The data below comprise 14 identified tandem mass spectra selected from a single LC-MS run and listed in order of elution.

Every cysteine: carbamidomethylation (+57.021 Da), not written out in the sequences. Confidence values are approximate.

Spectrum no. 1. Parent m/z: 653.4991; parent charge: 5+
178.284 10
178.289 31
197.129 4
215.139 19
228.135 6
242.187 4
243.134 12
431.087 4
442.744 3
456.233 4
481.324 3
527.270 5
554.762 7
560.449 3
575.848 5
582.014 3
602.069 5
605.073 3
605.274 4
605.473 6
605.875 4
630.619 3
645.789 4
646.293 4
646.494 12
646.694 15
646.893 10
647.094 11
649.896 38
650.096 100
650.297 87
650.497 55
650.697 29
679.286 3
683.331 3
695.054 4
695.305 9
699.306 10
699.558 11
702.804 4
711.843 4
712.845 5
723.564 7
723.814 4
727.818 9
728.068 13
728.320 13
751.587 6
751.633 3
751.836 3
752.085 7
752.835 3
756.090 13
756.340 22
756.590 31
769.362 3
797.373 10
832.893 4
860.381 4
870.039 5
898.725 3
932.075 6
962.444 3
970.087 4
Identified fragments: 456.23 y4, 527.27 y5, 554.76 y10²⁺, 683.33 y13²⁺, 711.84 y14²⁺, 797.37 y16²⁺, 832.89 y17²⁺, 932.08 y27³⁺, 970.09 y28³⁺, 605.07 y29⁵⁺, 243.13 b2, 756.34 b7-NH3, 215.14 a2, 649.90 p-H2O⁵⁺, 650.10 p-NH3⁵⁺, 605.27 y29⁵⁺ M+1, 605.47 y29⁵⁺ M+2, 650.30 p-NH3⁵⁺ M+1, 650.50 p-NH3⁵⁺ M+2, 650.70 p-NH3⁵⁺ M+3
Ranking: {"EILNTDSMHYHGSNAGNGGTVHSDEIASHGR": "90%"}
Monoisotopic mass: 3262.4446 Da | Error: +4.4 ppm | Organism: Escherichia coli

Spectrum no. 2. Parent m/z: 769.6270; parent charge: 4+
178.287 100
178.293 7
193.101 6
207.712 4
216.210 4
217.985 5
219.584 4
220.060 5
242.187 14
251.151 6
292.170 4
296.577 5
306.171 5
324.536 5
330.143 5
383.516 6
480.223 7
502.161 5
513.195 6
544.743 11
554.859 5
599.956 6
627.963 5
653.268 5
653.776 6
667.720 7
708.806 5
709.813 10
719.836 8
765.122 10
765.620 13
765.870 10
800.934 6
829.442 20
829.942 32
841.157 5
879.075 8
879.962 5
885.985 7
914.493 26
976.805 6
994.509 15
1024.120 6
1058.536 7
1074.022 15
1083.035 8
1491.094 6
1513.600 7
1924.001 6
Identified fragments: 800.93 y13²⁺, 829.44 y14²⁺, 885.99 y15²⁺, 914.49 y16²⁺, 994.51 y17²⁺, 251.15 b2, 480.22 b8²⁺, 544.74 b9²⁺, 653.27 b11²⁺, 709.81 b12²⁺, 765.12 p-H2O⁴⁺, 653.78 b11²⁺ M+1, 829.94 y14²⁺ M+1
Ranking: {"LHVHDENNECGIGDVVEIRECRPLSK": "90%"}
Monoisotopic mass: 3074.4662 Da | Error: +4.1 ppm | Organism: Escherichia coli

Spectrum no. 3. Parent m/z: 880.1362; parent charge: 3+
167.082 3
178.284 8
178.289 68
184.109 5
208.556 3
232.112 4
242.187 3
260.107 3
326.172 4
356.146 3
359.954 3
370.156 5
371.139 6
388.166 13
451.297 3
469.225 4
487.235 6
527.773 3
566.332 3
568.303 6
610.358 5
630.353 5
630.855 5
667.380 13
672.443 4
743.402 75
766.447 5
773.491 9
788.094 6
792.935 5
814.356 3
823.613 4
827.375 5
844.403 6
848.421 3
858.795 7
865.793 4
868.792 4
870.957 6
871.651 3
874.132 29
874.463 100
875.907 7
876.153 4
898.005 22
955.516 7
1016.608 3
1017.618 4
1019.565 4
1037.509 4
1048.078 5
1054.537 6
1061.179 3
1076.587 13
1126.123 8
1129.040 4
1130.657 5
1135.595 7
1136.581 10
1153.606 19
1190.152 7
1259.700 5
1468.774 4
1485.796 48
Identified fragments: 672.44 y6, 773.49 y7, 451.30 y8²⁺, 1016.61 y9, 1130.66 y10, 1259.70 y11, 630.35 y11²⁺, 1485.80 y13, 743.40 y13²⁺, 792.94 y14²⁺, 898.01 y16²⁺, 955.52 y17²⁺, 1019.57 y18²⁺, 1048.08 y19²⁺, 1076.59 y20²⁺, 1126.12 y21²⁺, 1190.15 y22²⁺, 260.11 b2, 388.17 b3, 487.24 b4, 844.40 b8, 1054.54 b10, 527.77 b10²⁺, 1153.61 b11, 1468.77 y13-NH3, 370.16 b3-H2O, 371.14 b3-NH3, 469.23 b4-H2O, 827.38 b8-NH3, 1037.51 b10-NH3, 1135.60 b11-H2O, 1136.58 b11-NH3, 568.30 b11-H2O²⁺, 232.11 a2, 874.13 p-H2O³⁺, 874.46 p-NH3³⁺, 326.17 int DPL, 356.15 int PEE, 630.86 y11²⁺ M+1
Ranking: {"QMQVGGKDPLVPEENDKTTVIALR": "99%"}
Monoisotopic mass: 2637.3796 Da | Error: +2.7 ppm | Organism: Escherichia coli

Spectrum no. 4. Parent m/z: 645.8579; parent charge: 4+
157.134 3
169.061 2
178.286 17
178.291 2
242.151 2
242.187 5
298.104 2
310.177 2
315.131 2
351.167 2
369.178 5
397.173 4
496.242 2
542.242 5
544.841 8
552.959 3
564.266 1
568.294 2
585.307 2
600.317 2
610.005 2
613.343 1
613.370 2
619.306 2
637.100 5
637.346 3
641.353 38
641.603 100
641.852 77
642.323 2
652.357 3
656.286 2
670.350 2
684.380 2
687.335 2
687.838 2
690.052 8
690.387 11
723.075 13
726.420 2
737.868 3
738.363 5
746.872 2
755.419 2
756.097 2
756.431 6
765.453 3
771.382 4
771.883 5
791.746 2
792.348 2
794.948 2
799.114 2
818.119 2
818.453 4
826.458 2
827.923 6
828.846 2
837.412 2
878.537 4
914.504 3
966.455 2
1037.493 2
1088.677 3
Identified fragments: 310.18 y2, 765.45 y6, 878.54 y7, 1088.68 y9, 544.84 y9²⁺, 613.37 y10²⁺, 726.42 y12²⁺, 794.95 y13²⁺, 652.36 y16³⁺, 690.05 y17³⁺, 723.08 y18³⁺, 756.10 y19³⁺, 799.11 y20³⁺, 818.12 y21³⁺, 315.13 b3, 746.87 b13²⁺, 568.29 b15³⁺, 169.06 b2-NH3, 298.10 b3-NH3, 397.17 b4-NH3, 496.24 b5-NH3, 737.87 b13-H2O²⁺, 738.36 b13-NH3²⁺, 641.35 p-H2O⁴⁺, 641.60 p-NH3⁴⁺, 242.15 int LQ, 641.85 p-NH3⁴⁺ M+1, 690.39 y17³⁺ M+1, 818.45 y21³⁺ M+1
Ranking: {"QGEVVLQTHHPEHPLLQTLLYK": "99%"}
Monoisotopic mass: 2579.3860 Da | Error: +6.4 ppm | Organism: Escherichia coli

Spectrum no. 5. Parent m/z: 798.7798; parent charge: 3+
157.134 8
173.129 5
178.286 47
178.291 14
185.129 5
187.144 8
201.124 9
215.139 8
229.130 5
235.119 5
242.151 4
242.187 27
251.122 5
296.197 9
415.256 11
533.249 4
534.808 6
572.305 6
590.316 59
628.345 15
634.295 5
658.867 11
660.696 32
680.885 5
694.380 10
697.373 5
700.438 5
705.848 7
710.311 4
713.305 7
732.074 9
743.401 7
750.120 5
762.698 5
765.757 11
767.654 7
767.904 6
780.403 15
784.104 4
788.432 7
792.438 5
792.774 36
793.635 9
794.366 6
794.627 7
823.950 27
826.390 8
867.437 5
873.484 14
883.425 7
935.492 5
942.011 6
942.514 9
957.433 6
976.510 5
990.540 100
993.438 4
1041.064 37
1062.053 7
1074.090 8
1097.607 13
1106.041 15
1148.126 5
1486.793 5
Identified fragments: 788.43 y14²⁺, 823.95 y15²⁺, 873.48 y16²⁺, 942.01 y17²⁺, 990.54 y18²⁺, 1041.06 y19²⁺, 694.38 y19³⁺, 1097.61 y20²⁺, 732.07 y20³⁺, 1148.13 y21²⁺, 765.76 y21³⁺, 201.12 b2, 415.26 b4, 1486.79 y13-H2O, 296.20 b3-H2O, 173.13 a2, 792.77 p-H2O³⁺, 242.15 int VAA, 942.51 y17²⁺ M+1
Ranking: {"VTITPHVAAITRPAEAVEYISR": "90%"}
Monoisotopic mass: 2393.3067 Da | Error: +4.5 ppm | Organism: Escherichia coli

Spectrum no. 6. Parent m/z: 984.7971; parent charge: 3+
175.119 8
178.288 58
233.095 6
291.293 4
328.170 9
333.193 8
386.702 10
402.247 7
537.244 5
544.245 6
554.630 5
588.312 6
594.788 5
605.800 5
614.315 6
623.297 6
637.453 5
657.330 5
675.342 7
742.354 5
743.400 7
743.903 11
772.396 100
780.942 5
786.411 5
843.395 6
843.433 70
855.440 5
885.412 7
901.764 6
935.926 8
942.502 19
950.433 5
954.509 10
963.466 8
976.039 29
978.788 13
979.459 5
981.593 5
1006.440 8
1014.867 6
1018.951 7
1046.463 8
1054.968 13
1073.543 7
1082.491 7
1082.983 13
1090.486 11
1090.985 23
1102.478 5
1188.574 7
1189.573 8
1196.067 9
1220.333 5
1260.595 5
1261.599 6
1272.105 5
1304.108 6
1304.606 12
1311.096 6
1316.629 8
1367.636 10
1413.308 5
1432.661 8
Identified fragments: 333.19 y2, 885.41 y7, 1367.64 y12, 1018.95 y17²⁺, 1082.98 y18²⁺, 1260.60 y21²⁺, 1304.11 y22²⁺, 233.10 b2, 675.34 b6, 1196.07 b21²⁺, 1272.11 y22-CH4SO²⁺, 328.17 b3-H2O, 544.25 b5-H2O, 657.33 b6-H2O, 963.47 p-CH4SO³⁺, 978.79 p-H2O³⁺, 1304.61 y22²⁺ M+1
Ranking: {"MTISELLQYCM[Oxidation]AKPGAEQSVHNDWK": "90%"}
Monoisotopic mass: 2951.3616 Da | Error: +2.7 ppm | Organism: Escherichia coli

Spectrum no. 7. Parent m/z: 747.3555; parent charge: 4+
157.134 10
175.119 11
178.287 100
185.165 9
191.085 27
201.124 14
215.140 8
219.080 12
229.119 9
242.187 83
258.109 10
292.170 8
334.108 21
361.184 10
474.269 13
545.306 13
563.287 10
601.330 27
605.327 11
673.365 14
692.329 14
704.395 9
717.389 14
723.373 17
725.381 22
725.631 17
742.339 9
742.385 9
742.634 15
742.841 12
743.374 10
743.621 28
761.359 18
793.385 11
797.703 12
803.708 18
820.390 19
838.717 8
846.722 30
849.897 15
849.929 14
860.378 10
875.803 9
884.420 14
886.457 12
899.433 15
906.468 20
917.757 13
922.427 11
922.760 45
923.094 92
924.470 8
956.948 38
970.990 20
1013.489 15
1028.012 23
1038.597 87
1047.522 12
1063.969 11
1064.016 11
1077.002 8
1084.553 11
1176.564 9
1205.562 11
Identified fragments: 175.12 y1, 361.18 y3, 474.27 y4, 545.31 y5, 673.37 y6, 1047.52 y10, 849.90 y15²⁺, 899.43 y16²⁺, 956.95 y17²⁺, 1013.49 y18²⁺, 1064.02 y19²⁺, 258.11 b2, 860.38 b7
Ranking: {"QEPYENVTLDVEEQHQGSVMQALGER": "90%"}
Monoisotopic mass: 2985.3774 Da | Error: +5.2 ppm | Organism: Escherichia coli

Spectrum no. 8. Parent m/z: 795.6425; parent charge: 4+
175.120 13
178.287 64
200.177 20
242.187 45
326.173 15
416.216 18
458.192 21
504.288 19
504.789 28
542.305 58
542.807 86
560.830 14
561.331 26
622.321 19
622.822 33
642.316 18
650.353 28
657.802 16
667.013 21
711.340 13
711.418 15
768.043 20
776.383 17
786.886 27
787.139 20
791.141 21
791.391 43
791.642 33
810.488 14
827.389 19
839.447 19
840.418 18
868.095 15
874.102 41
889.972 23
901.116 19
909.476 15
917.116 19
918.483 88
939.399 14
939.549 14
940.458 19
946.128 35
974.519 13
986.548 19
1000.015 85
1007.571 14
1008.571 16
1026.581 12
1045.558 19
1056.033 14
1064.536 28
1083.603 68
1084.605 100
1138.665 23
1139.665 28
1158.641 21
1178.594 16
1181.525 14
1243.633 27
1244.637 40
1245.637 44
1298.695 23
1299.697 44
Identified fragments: 416.22 y4, 839.45 y15²⁺, 889.97 y16²⁺, 918.48 y17²⁺, 1000.02 y18²⁺, 667.01 y18³⁺, 1064.54 y19²⁺, 1178.59 y21²⁺, 840.42 y22³⁺, 874.10 y23³⁺, 917.12 y24³⁺, 946.13 y25³⁺, 939.40 b8, 1181.53 b10, 909.48 y17-H2O²⁺, 1056.03 y19-NH3²⁺, 326.17 b3-H2O, 791.14 p-H2O⁴⁺, 791.39 p-NH3⁴⁺, 791.64 p-NH3⁴⁺ M+1
Ranking: {"ETISETYDLEYGTDQLEIHVDAIKPGDK": "90%"}
Monoisotopic mass: 3178.5194 Da | Error: +6.8 ppm | Organism: Escherichia coli

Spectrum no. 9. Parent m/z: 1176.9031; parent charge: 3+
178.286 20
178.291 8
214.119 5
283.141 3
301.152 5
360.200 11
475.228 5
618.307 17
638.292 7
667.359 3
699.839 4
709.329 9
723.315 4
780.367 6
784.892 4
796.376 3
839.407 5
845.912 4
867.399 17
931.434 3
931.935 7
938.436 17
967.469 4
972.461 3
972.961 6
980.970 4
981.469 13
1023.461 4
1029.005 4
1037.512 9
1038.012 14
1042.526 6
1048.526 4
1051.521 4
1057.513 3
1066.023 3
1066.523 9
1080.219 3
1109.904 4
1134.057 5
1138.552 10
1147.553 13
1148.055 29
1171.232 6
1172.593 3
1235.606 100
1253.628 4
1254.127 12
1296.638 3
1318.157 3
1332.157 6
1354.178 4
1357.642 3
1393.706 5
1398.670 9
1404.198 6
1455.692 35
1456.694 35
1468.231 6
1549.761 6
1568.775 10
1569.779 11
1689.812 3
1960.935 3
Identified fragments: 360.20 y3, 475.23 y4, 638.29 y5, 709.33 y6, 780.37 y7, 867.40 y8, 938.44 y9, 1051.52 y10, 1138.55 y11, 1235.61 y12, 618.31 y12²⁺, 1398.67 y13, 699.84 y13²⁺, 1455.69 y14, 1568.78 y15, 784.89 y15²⁺, 1253.63 y24²⁺, 214.12 b2, 301.15 b3, 723.32 b6, 1023.46 b9, 1689.81 b15, 931.43 b17²⁺, 1960.94 b18, 980.97 b18²⁺, 1037.51 b19²⁺, 1066.02 b20²⁺, 1147.55 b21²⁺, 283.14 b3-H2O, 972.46 b18-NH3²⁺, 1029.01 b19-NH3²⁺, 1057.51 b20-NH3²⁺, 1171.23 p-NH3³⁺, 667.36 int PHVYAV, 972.96 b18-NH3²⁺ M+1, 1038.01 b19²⁺ M+1, 1148.06 b21²⁺ M+1, 1456.69 y14 M+1, 1569.78 y15 M+1
Ranking: {"VNSMYQTAQPHVYAVGDVIGYPSLASAAYDQGR": "99%"}
Monoisotopic mass: 3527.6780 Da | Error: +2.7 ppm | Organism: Escherichia coli

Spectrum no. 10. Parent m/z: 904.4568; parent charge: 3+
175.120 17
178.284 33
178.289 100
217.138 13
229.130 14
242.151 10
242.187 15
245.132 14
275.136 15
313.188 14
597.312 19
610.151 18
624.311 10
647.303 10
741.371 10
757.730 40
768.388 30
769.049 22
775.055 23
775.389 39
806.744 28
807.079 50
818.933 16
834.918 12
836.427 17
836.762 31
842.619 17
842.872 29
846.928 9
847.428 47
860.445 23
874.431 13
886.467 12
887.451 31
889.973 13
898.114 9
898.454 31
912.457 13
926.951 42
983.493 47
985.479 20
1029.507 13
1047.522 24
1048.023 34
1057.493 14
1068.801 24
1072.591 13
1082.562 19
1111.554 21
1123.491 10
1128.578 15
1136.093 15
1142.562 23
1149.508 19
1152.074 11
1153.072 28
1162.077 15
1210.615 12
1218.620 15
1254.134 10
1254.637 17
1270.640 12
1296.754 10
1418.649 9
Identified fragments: 175.12 y1, 597.31 y5, 912.46 y8, 1082.56 y10, 1210.62 y11, 1029.51 b9, 1128.58 b10, 1047.52 y19-NH3²⁺, 1111.55 b10-NH3, 834.92 b15-H2O²⁺, 898.45 p-H2O³⁺, 1048.02 y19-NH3²⁺ M+1
Ranking: {"RISPM[Oxidation]AVEEVIEMQGLSLDPTSHR": "90%"}
Monoisotopic mass: 2710.3418 Da | Error: +2.5 ppm | Organism: Escherichia coli

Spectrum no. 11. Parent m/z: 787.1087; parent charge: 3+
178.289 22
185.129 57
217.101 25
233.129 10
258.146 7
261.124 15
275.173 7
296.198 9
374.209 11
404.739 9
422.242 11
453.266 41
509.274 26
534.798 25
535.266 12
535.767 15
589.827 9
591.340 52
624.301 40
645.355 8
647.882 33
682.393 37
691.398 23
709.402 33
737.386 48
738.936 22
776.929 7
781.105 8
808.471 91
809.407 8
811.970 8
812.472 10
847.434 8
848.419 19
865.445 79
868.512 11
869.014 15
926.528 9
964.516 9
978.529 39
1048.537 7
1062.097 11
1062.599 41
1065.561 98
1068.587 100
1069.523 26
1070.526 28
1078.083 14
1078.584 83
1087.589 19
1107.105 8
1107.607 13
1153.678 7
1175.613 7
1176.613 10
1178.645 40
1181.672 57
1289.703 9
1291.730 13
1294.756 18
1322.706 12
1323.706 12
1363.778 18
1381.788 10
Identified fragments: 275.17 y2, 422.24 y3, 509.27 y4, 624.30 y5, 737.39 y6, 865.45 y7, 978.53 y8, 1065.56 y9, 1178.65 y10, 589.83 y10²⁺, 1291.73 y11, 709.40 b6, 808.47 b7, 404.74 b7²⁺, 453.27 b8²⁺, 1068.59 b9, 534.80 b9²⁺, 1181.67 b10, 591.34 b10²⁺, 1294.76 b11, 647.88 b11²⁺, 1381.79 b12, 691.40 b12²⁺, 811.97 b14²⁺, 868.51 b15²⁺, 1107.11 b19²⁺, 258.15 y2-NH3, 847.43 y7-H2O, 848.42 y7-NH3, 1048.54 y9-NH3, 1363.78 b12-H2O, 682.39 b12-H2O²⁺, 738.94 b13-H2O²⁺, 1153.68 a10, 781.11 p-H2O³⁺, 233.13 int PY-CO, 261.12 int PY, 374.21 int PYL, 812.47 b14²⁺ M+1, 869.01 b15²⁺ M+1, 1107.61 b19²⁺ M+1
Ranking: {"RPQVLDVPYLLSIQLDSFQK": "98%"}
Monoisotopic mass: 2358.2947 Da | Error: +4.0 ppm | Organism: Escherichia coli

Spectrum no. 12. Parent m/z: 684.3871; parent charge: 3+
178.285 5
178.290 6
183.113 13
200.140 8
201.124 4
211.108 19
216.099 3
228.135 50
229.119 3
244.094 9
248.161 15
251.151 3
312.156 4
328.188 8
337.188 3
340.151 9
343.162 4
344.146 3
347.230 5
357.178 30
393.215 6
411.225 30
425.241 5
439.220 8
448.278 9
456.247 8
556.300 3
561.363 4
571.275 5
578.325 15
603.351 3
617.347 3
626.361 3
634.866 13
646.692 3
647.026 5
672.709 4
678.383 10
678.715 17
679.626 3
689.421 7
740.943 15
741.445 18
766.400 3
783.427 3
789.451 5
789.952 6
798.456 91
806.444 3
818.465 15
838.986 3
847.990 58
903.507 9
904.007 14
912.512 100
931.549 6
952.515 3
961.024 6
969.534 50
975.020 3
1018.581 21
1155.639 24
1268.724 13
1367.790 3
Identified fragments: 248.16 y2, 347.23 y3, 448.28 y4, 561.36 y5, 689.42 y6, 818.47 y7, 931.55 y8, 1018.58 y9, 1155.64 y10, 578.33 y10²⁺, 1268.72 y11, 634.87 y11²⁺, 1367.79 y12, 740.94 y13²⁺, 798.46 y14²⁺, 847.99 y15²⁺, 912.51 y16²⁺, 969.53 y17²⁺, 646.69 y17³⁺, 228.14 b2, 357.18 b3, 456.25 b4, 571.28 b5, 783.43 b7, 617.35 b11²⁺, 789.45 y14-H2O²⁺, 838.99 y15-H2O²⁺, 903.51 y16-H2O²⁺, 904.01 y16-NH3²⁺, 961.02 y17-NH3²⁺, 211.11 b2-NH3, 340.15 b3-NH3, 439.22 b4-NH3, 766.40 b7-NH3, 200.14 a2, 678.38 p-H2O³⁺, 678.72 p-NH3³⁺, 183.11 int SL-H2O, 201.12 int SL, 216.10 int NE-CO, 229.12 int EV, 244.09 int NE, 251.15 int LH, 328.19 int VDL, 343.16 int NEV, 344.15 int EVD, 647.03 y17³⁺ M+1, 741.45 y13²⁺ M+1, 789.95 y14-H2O²⁺ M+1
Ranking: {"LNEVDLVLHSLEQITVTK": "99%"}
Monoisotopic mass: 2050.1310 Da | Error: +4.1 ppm | Organism: Escherichia coli

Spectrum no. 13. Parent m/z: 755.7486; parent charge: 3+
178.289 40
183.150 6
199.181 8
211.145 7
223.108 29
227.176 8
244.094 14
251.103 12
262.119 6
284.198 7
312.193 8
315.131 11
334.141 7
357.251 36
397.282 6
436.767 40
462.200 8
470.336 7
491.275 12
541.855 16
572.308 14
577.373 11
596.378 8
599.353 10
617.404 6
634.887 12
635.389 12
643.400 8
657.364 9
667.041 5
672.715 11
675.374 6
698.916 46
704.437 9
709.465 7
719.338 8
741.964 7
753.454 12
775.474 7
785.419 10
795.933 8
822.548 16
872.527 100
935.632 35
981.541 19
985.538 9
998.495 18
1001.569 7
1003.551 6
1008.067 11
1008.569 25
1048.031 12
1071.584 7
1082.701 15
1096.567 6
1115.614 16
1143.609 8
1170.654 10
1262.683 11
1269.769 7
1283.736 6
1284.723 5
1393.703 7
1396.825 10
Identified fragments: 357.25 y3, 470.34 y4, 617.40 y5, 704.44 y6, 775.47 y7, 872.53 y8, 436.77 y8²⁺, 1001.57 y9, 1115.61 y10, 1262.68 y11, 795.93 y15²⁺, 1008.07 y19²⁺, 251.10 b2, 675.37 b6, 1003.55 b10, 1393.70 b13, 657.36 b6-H2O, 985.54 b10-H2O, 223.11 a2, 312.19 int PIT, 1008.57 y19²⁺ M+1
Ranking: {"SYPITIASGLFNEPASFLPLK": "99%"}
Monoisotopic mass: 2264.2093 Da | Error: +6.5 ppm | Organism: Escherichia coli
Likely interfering peptide: LGLGVGVIASMAVDPVADPDLVR, 3+, precursor 755.42. Ions: 284.20 b3, 596.38 b7, 599.35 y5, 709.47 b8, 785.42 y7, 981.54 y9, 1096.57 y10

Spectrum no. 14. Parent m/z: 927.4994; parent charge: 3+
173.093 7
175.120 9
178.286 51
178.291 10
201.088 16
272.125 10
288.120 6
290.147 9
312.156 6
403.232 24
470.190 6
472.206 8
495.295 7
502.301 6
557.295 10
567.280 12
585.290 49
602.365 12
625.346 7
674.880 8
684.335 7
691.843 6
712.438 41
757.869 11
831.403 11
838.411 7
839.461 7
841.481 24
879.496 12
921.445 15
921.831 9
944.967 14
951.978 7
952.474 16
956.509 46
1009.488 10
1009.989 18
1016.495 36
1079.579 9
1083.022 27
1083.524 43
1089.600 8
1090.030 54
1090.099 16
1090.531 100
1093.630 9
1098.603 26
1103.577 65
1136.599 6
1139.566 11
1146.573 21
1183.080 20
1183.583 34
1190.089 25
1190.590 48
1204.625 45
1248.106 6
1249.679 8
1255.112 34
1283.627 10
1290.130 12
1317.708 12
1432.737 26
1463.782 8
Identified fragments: 175.12 y1, 290.15 y2, 403.23 y3, 502.30 y4, 712.44 y6, 841.48 y7, 956.51 y8, 1103.58 y9, 1204.63 y10, 1317.71 y11, 1432.74 y12, 1098.60 y20²⁺, 472.21 b4, 585.29 b5, 1079.58 b10, 1136.60 b11, 1249.68 b12, 1463.78 b14, 1089.60 y20-H2O²⁺, 1090.10 y20-NH3²⁺, 567.28 b5-H2O, 557.30 a5, 921.83 p-NH3³⁺, 495.30 int PLNGI
Ranking: {"EVENLPLNGIGLVDLTFDEPLVLDR": "99%"}
Monoisotopic mass: 2779.4644 Da | Error: +4.3 ppm | Organism: Escherichia coli

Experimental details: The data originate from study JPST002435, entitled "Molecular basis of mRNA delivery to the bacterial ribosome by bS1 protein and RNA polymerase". Sampled organism(s): Escherichia coli. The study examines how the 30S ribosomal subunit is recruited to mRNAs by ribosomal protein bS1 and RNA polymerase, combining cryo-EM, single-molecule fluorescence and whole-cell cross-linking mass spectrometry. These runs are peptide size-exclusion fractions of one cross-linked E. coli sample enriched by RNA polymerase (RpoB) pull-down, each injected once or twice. The sample: fraction: peptide SEC fraction 7. The proteins were cleaved with trypsin. The measurements used Orbitrap Fusion Lumos as the mass spectrometer and HCD for fragmentation.